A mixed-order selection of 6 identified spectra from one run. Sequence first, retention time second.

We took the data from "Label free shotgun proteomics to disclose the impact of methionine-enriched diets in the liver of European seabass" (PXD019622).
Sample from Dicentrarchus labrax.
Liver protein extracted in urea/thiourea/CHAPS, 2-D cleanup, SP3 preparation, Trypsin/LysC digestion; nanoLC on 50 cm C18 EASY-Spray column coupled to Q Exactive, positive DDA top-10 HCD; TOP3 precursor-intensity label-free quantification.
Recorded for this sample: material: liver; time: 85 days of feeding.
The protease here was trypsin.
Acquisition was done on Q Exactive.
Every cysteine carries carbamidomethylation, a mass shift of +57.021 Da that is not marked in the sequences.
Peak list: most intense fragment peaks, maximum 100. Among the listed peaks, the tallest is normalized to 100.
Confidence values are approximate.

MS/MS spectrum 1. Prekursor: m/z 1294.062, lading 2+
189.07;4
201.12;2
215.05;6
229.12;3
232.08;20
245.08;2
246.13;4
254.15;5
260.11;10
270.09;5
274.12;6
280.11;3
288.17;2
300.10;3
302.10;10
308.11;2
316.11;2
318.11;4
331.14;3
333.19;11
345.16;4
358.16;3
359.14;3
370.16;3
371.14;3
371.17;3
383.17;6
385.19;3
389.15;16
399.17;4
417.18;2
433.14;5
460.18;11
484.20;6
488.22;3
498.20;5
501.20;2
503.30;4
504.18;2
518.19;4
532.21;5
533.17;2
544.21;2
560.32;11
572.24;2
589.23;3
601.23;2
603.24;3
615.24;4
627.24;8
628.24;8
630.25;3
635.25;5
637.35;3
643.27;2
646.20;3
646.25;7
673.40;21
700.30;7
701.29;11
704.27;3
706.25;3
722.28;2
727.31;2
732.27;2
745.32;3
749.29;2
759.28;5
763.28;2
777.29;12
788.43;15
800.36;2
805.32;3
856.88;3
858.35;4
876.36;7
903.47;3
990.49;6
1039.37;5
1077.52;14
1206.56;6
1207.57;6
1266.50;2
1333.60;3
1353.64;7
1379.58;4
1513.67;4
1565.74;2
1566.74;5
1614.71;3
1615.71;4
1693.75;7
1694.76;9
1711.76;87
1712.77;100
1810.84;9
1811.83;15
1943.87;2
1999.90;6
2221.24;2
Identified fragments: y2 at 333.19; y4 at 503.30; y5 at 560.32; y6 at 673.40; y7 at 788.43; y9 at 990.49; y10 at 1077.52; y11 at 1206.56; y12 at 1353.64; y13 at 1513.67; y14 at 1614.71; y15 at 1711.76; y16 at 1810.84; b2 at 232.08; b3 at 345.16; b4 at 460.18; b5 at 589.23; b6 at 646.25; b7 at 777.29; b8 at 876.36; y15-H2O at 1693.75; b6-H2O at 628.24; b7-H2O at 759.28; b8-H2O at 858.35; a7 at 749.29; internal-GM at 189.07; internal-LD-CO at 201.12; internal-LD at 229.12; internal-DE at 245.08; internal-CL-CO at 246.13; internal-CL at 274.12; internal-CF-CO at 280.11; internal-EGM-H2O at 300.10; internal-DEG at 302.10; internal-CF at 308.11; internal-EGM at 318.11; internal-LDE at 358.16; internal-PTC at 359.14; internal-GMVP at 385.19; internal-CLD at 389.15; internal-EGMV at 417.18; internal-DEGM at 433.14; internal-CLDE at 518.19; internal-PTCFE at 635.25; internal-PTCFES at 722.28; y11 M+1 at 1207.57; y14 M+1 at 1615.71; y15-H2O M+1 at 1694.76; y15 M+1 at 1712.77; y16 M+1 at 1811.83
Leading candidate: ACLDEGMVPTCFESSDDLGGLWK
Conf.: almost certain
Elution time: 140.2 minutes

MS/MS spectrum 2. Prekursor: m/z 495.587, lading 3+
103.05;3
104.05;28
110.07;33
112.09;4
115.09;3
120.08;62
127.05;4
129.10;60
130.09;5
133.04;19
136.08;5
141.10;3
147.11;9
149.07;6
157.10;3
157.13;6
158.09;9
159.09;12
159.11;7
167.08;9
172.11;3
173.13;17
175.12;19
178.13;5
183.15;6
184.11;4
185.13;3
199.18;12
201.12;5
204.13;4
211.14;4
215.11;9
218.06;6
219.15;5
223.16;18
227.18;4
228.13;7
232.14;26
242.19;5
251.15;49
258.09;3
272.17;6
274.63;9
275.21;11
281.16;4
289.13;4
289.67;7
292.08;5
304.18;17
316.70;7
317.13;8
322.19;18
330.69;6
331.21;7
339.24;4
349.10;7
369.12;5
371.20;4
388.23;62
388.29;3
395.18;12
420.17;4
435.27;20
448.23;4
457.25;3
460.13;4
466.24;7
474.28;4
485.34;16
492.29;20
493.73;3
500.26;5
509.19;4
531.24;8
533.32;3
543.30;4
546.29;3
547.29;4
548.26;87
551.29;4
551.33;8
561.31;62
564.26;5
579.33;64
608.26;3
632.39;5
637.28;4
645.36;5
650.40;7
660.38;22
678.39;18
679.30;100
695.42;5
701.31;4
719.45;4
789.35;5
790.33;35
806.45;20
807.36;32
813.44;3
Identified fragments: y1 at 175.12; y2 at 232.14; y3 at 331.21; y4 at 388.23; y5 at 548.26; y5²⁺ at 274.63; y6 at 679.30; y7 at 807.36; b2 at 251.15; b3 at 322.19; b4 at 435.27; b5 at 492.29; b6 at 579.33; b7 at 678.39; b8 at 806.45; y1-NH3 at 158.09; y2-NH3 at 215.11; y4-NH3 at 371.20; y5-NH3 at 531.24; y7-NH3 at 790.33; b3-H2O at 304.18; b5-H2O at 474.28; b6-H2O at 561.31; b6-H2O²⁺ at 281.16; b7-H2O at 660.38; b7-H2O²⁺ at 330.69; a2 at 223.16; a6 at 551.33; a7 at 650.40; internal-GV-CO at 129.10; internal-GV at 157.10; internal-LA-CO at 157.13; internal-LA at 185.13; internal-CG at 218.06; internal-VQ at 228.13; internal-MC at 292.08; internal-CGV at 317.13; internal-MCG at 349.10; immonium M at 104.05; immonium H at 110.07; immonium R-NH3 at 112.09; immonium C(cam) at 133.04
Leading candidate: HLALGSVQMCGVGR
Conf.: almost certain
Elution time: 57.3 minutes

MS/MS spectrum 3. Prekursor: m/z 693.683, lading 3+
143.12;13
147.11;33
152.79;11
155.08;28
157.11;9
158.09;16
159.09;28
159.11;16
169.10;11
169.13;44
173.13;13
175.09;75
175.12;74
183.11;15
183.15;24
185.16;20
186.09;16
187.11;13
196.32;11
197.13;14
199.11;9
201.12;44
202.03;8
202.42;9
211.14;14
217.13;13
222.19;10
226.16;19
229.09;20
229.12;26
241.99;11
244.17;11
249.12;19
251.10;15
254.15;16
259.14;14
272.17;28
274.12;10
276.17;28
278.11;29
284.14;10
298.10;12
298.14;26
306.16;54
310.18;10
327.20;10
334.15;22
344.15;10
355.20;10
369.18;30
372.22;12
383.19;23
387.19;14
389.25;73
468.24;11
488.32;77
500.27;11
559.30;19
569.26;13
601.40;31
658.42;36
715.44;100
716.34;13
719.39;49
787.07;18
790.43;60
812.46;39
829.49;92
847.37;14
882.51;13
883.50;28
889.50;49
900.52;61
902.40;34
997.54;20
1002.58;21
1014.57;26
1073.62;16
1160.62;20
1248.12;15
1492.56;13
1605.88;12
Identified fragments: y1 at 175.12; y2 at 276.17; y3 at 389.25; y4 at 488.32; y5 at 601.40; y6 at 658.42; y7 at 715.44; y8 at 829.49; y9 at 900.52; y10 at 1014.57; b2 at 334.15; b6 at 716.34; b8 at 902.40; y1-NH3 at 158.09; y2-NH3 at 259.14; y3-NH3 at 372.22; y8-NH3 at 812.46; y9-H2O at 882.51; y9-NH3 at 883.50; y10-NH3 at 997.54; a2 at 306.16; internal-GP at 155.08; internal-PV-CO at 169.13; internal-NA at 186.09; internal-PV at 197.13; internal-VE-CO at 201.12; internal-NGG at 229.09; internal-VE at 229.12; internal-GPV at 254.15; internal-YN at 278.11; internal-GGLV at 327.20; internal-GPVE at 383.19; immonium W at 159.09
Leading candidate: FWGPVEADYNANGGLVLTR
Conf.: almost certain
Elution time: 120.9 minutes

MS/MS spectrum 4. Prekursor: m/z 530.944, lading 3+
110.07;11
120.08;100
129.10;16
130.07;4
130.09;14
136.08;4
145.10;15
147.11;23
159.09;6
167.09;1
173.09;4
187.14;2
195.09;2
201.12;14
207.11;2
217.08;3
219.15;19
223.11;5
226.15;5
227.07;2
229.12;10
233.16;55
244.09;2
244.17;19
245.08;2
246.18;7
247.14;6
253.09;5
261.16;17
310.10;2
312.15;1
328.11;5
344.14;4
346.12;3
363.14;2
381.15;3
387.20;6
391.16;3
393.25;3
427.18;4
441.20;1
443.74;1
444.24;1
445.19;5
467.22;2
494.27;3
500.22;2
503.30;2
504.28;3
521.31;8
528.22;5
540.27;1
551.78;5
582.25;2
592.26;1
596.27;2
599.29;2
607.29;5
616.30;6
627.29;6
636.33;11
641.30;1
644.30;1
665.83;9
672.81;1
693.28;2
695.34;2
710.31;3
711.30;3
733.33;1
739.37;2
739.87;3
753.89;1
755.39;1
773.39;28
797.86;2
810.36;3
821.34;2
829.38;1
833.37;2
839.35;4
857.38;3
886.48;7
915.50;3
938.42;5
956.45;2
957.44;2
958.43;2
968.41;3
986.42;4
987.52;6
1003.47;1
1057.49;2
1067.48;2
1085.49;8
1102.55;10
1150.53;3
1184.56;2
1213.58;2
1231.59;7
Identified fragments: y1 at 147.11; y2 at 246.18; y3 at 393.25; y4 at 521.31; y5 at 636.33; y6 at 773.39; y6²⁺ at 387.20; y7 at 886.48; y7²⁺ at 443.74; y8 at 987.52; y8²⁺ at 494.27; y9 at 1102.55; y9²⁺ at 551.78; y10 at 1231.59; y10²⁺ at 616.30; y11²⁺ at 665.83; y12²⁺ at 739.37; b2 at 261.16; y1-H2O at 129.10; y1-NH3 at 130.09; y4-H2O at 503.30; y4-NH3 at 504.28; y6-H2O at 755.39; y10-H2O at 1213.58; y10-H2O²⁺ at 607.29; a2 at 233.16; internal-VE-CO at 201.12; internal-DT at 217.08; internal-FV-CO at 219.15; internal-ED-H2O at 227.07; internal-VE at 229.12; internal-DQ at 244.09; internal-ED at 245.08; internal-FV at 247.14; internal-HD at 253.09; internal-EDT-H2O at 328.11; internal-VED at 344.14; internal-EDT at 346.12; internal-HDQ at 381.15; internal-DQF at 391.16; internal-VEDT at 445.19; internal-DTIH at 467.22; internal-HDQF at 528.22; immonium H at 110.07; immonium F at 120.08; y7²⁺ M+1 at 444.24; y12²⁺ M+1 at 739.87
Leading candidate: LFVEDTIHDQFVK
Conf.: almost certain
Elution time: 85.7 minutes

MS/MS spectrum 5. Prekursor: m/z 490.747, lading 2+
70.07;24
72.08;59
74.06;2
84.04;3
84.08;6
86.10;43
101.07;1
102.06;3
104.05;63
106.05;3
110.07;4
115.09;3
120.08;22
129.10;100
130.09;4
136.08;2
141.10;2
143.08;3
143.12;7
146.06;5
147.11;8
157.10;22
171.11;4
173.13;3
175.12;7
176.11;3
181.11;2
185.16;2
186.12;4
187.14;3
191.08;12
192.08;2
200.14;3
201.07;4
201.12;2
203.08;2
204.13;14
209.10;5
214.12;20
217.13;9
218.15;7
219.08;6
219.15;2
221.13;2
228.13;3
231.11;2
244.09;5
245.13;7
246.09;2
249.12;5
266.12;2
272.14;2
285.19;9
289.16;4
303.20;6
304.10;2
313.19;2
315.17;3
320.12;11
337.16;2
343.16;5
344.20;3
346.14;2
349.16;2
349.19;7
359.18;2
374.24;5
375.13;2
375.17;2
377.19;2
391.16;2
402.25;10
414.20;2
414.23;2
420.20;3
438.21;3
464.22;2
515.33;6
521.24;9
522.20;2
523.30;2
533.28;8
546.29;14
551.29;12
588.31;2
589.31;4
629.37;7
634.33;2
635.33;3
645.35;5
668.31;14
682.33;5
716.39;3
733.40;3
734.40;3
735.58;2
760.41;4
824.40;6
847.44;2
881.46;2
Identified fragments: y1 at 147.11; y2 at 218.15; y3 at 349.19; y4 at 464.22; y5 at 521.24; y6 at 668.31; y8 at 824.40; b2 at 157.10; b3 at 214.12; b4 at 313.19; y1-NH3 at 130.09; y2-H2O at 200.14; y2-NH3 at 201.12; a2 at 129.10; a3 at 186.12; a4 at 285.19; internal-MA at 203.08; internal-GDM at 304.10; internal-FGD at 320.12; internal-GDMA at 375.13; immonium V at 72.08; immonium K-NH3 at 84.08; immonium M at 104.05; immonium F at 120.08
Leading candidate: GVGVFGDMAK
Conf.: almost certain
Probable co-eluting peptide: AHGATIMAAVGDAVGK [z=3] - y2 at 204.13; b2 at 209.10; b3 at 266.12; y3 at 303.20; b4 at 337.16; y4 at 374.24; b5 at 438.21; y6 at 546.29; b6 at 551.29; y7 at 645.35; b7 at 682.33; y8 at 716.39
Elution time: 65.7 minutes

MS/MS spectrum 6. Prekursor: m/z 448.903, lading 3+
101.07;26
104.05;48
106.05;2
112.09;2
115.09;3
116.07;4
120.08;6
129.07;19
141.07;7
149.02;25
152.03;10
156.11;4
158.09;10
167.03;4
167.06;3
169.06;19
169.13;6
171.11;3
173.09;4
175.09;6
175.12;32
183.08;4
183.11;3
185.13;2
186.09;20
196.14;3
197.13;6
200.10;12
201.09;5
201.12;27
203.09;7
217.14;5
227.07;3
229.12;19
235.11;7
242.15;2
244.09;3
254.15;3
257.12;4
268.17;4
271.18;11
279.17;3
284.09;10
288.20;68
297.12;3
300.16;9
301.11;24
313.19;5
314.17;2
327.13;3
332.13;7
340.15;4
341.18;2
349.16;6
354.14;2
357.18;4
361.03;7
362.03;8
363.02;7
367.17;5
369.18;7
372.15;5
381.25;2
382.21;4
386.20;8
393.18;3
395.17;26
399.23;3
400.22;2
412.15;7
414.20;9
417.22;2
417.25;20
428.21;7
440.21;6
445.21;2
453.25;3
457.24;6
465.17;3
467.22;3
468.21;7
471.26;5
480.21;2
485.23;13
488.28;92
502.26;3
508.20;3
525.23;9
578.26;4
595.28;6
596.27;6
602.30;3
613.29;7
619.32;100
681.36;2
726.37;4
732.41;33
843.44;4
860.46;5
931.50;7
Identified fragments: y1 at 175.12; y2 at 288.20; y3 at 417.25; y4 at 488.28; y5 at 619.32; y6 at 732.41; y7 at 860.46; y8 at 931.50; b2 at 186.09; b3 at 301.11; b4 at 414.20; b5 at 485.23; b6 at 613.29; b7 at 726.37; y2-NH3 at 271.18; y3-H2O at 399.23; y3-NH3 at 400.22; y4-NH3 at 471.26; y5-NH3 at 602.30; y7-NH3 at 843.44; b2-NH3 at 169.06; b3-NH3 at 284.09; b5-H2O at 467.22; b5-NH3 at 468.21; b6-H2O at 595.28; b6-NH3 at 596.27; a2 at 158.09; a4 at 386.20; a5 at 457.24; internal-AE-CO at 173.09; internal-MA-CO at 175.09; internal-AE-H2O at 183.08; internal-LA at 185.13; internal-AQ at 200.10; internal-AE at 201.09; internal-DL-CO at 201.12; internal-MA at 203.09; internal-DL at 229.12; internal-QI at 242.15; internal-QD at 244.09; internal-DLA at 300.16; internal-LAQ at 313.19; internal-AEI at 314.17; internal-MAE at 332.13; internal-QDL at 357.18; internal-QDLA at 428.21; internal-IMAE at 445.21; immonium Q at 101.07; immonium M at 104.05; immonium R-NH3 at 112.09
Leading candidate: GQDLAQIMAEIR
Conf.: almost certain
Elution time: 116.7 minutes